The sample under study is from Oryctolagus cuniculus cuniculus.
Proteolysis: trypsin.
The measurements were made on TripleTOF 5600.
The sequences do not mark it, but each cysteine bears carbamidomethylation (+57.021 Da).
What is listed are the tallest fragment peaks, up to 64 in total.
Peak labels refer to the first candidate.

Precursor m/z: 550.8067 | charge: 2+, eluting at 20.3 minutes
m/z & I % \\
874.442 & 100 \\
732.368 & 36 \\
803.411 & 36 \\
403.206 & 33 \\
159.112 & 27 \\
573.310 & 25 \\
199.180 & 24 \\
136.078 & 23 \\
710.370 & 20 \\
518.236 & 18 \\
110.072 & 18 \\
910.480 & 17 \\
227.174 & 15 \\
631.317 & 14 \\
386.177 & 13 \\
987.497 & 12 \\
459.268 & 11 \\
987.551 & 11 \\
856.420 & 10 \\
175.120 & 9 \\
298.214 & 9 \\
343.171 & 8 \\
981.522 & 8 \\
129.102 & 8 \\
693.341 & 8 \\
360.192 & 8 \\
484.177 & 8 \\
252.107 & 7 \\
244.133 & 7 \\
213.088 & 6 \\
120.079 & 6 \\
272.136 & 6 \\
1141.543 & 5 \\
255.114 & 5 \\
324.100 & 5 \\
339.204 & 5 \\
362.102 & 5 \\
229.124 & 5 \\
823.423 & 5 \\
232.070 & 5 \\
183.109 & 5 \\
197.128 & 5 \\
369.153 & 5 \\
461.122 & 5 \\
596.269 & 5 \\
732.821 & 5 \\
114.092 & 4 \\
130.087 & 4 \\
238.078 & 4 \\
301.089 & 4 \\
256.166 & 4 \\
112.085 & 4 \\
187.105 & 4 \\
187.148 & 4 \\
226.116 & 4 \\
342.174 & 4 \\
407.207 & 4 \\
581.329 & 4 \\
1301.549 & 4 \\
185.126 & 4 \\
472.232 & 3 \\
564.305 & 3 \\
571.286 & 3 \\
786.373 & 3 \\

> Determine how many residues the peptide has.
Residues: 10.

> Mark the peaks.
175.120: y1+ +R | 403.206: y3+ +NN | 518.236: y4+ +D | 631.317: y5+ +I | 732.368: y6+ +T | 803.411: y7+ +A | 874.442: y8+ +A | 227.174: b2+ +IL | 298.214: b3+ +A | 272.136: y2-NH3+ | 386.177: y3-NH3+ | 786.373: y7-NH3+ | 856.420: y8-H2O+ | 199.180: a2+ | 244.133: AAT internal | 256.166: LAA internal

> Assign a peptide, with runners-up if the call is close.
ILAATIDNNR (0.99)

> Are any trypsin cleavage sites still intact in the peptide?
No site was missed.

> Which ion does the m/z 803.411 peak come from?
The peak at m/z 803.411 is y7+: the last 7 residues (ATIDNNR), charge 1+.